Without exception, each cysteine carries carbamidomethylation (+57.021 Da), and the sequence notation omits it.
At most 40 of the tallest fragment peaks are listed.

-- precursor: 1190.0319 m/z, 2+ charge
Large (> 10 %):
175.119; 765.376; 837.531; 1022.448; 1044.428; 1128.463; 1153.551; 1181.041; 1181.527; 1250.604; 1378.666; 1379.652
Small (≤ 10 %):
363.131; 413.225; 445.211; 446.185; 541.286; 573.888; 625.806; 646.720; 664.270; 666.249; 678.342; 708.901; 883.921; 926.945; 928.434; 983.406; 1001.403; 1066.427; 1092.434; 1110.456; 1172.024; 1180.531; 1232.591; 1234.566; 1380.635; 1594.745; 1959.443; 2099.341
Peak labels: y1 +R 175.119, y3 +TH 413.225, y4 +Q 541.286, y5 +H 678.342, y6 +S 765.376, y7 +Y 928.434, y9 +PQ 1153.551, y10 +P 1250.604, y10++ 625.806, y11 +Q 1378.666, y16++ 926.945, b4 363.131, b11 1128.463, y10-H2O 1232.591, b7-H2O 666.249, b11-H2O 1110.456, prec-H2O++ 1180.531, prec-H2O++ 13C 1181.041
Candidate: SSMGYSATSQQPPQYSHQTHR at M+1
P(correct): 90%
Modifications: none
Elemental formula: C99H148N32O35S
Calculated mass: 2377.0506 Da
Cleavages seen: 11 of 20
Protein: Cyclin-dependent kinase 8 (CDK8, P49336)
Measured neutral mass: 2378.049 Da (M+1 peak)

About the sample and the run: The analysed material came from Homo sapiens. MS/MS fragmentation: HCD.